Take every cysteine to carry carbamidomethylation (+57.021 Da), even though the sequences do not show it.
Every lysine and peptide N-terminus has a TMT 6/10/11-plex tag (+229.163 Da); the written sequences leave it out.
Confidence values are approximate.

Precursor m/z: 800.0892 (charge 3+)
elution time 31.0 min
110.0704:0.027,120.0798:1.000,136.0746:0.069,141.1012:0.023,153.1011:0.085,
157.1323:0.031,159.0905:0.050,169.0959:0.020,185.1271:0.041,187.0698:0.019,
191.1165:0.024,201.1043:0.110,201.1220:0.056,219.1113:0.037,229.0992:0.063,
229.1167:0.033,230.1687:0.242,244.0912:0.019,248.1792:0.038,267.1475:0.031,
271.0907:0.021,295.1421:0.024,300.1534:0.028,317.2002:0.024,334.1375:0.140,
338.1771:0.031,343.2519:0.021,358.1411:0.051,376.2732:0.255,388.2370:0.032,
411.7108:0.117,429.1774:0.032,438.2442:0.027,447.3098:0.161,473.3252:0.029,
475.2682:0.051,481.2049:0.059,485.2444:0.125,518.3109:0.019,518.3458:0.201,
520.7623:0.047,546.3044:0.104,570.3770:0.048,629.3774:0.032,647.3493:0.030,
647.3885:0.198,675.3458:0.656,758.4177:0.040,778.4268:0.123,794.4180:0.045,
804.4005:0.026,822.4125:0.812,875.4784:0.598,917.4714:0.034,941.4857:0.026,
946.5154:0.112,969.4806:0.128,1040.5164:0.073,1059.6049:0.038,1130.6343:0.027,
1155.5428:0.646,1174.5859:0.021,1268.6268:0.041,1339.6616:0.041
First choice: SASAEFFADIALAPMEAAK
Match confidence: firm, 99%
Molecular formula: C103[13C]8H174N22[15N]2O32S
Calculated monoisotopic mass: 2397.2656 Da
Mass error: -8.3 ppm
Backbone bonds with an ion: 18 of 18
Order not shown by the fragments: none
Annotated peaks:
120.0798 → imm(F)
141.1012 → int(AP-CO)
157.1323 → int(IA-CO)
169.0959 → int(AP)
185.1271 → int(IA)
187.0698 → int(AD)
191.1165 → int(FA-CO)
201.1043 → int(PM-CO)
201.1220 → int(DI-CO)
219.1113 → int(FA)
229.0992 → int(PM)
229.1167 → int(DI)
230.1687 → cleaved tag
267.1475 → int(FF-CO)
295.1421 → int(FF)
300.1534 → int(ADI)
317.2002 → b1
334.1375 → int(FAD)
358.1411 → int(PME)
376.2732 → y1
388.2370 → b2
429.1774 → int(APME)
438.2442 → y6²⁺
447.3098 → y2
475.2682 → b3
481.2049 → int(FFAD)
518.3109 → a4
518.3458 → y3
546.3044 → b4
629.3774 → y4-H2O
647.3493 → a5
647.3885 → y4
675.3458 → b5
778.4268 → y5
794.4180 → precursor-NH3³⁺
804.4005 → b6-H2O
822.4125 → b6
875.4784 → y6
941.4857 → a7
946.5154 → y7
969.4806 → b7
1040.5164 → b8
1059.6049 → y8
1130.6343 → y9
1155.5428 → b9
1268.6268 → b10
1339.6616 → b11

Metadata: Proteolytic enzyme: trypsin. Fragment ions were generated by HCD.